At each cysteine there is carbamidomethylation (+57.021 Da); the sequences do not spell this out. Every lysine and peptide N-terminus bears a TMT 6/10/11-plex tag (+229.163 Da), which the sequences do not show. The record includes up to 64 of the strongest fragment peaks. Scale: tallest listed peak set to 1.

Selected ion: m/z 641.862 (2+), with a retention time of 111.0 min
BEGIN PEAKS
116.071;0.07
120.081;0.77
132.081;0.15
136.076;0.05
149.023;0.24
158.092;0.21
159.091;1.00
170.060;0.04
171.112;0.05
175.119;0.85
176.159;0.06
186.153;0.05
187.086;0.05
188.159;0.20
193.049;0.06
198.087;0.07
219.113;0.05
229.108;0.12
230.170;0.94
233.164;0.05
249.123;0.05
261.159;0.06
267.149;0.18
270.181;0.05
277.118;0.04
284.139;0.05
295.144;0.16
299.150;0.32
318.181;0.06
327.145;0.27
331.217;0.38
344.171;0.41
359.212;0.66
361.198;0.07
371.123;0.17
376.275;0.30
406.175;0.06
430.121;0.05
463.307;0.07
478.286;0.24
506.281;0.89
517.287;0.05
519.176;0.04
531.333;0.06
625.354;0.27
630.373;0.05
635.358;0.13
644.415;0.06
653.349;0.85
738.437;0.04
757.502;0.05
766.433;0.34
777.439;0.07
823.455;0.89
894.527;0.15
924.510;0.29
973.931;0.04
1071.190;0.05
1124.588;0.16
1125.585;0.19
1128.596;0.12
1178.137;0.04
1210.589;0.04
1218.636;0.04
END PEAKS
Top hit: EFFLGVWR
Match probability: 0.99
Molecular formula: C61[13C]4H92N13[15N]O13 | Theoretical neutral mass: 1281.7073 Da | Bond coverage: 7 of 7 | Observed mass: 1281.709 Da | Order not shown by the fragments: none
Identified fragments: imm(F) (120.081), y1-NH3 (158.092), imm(W) (159.091), int(LG) (171.112), y1 (175.119), intact tag (230.170), int(FL-CO) (233.164), int(FL) (261.159), int(FF-CO) (267.149), int(LGV) (270.181), int(FF) (295.144), int(FLG) (318.181), a1 (331.217), y2-NH3 (344.171), b1 (359.212), y2 (361.198), a2 (478.286), b2 (506.281), y4 (517.287), a3 (625.354), y5 (630.373), b3 (653.349), a4 (738.437), b4 (766.433), y6 (777.439), b5 (823.455), y7 (924.510)

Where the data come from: Digest: trypsin. Peptides were fragmented with HCD and the spectra were recorded on Q Exactive.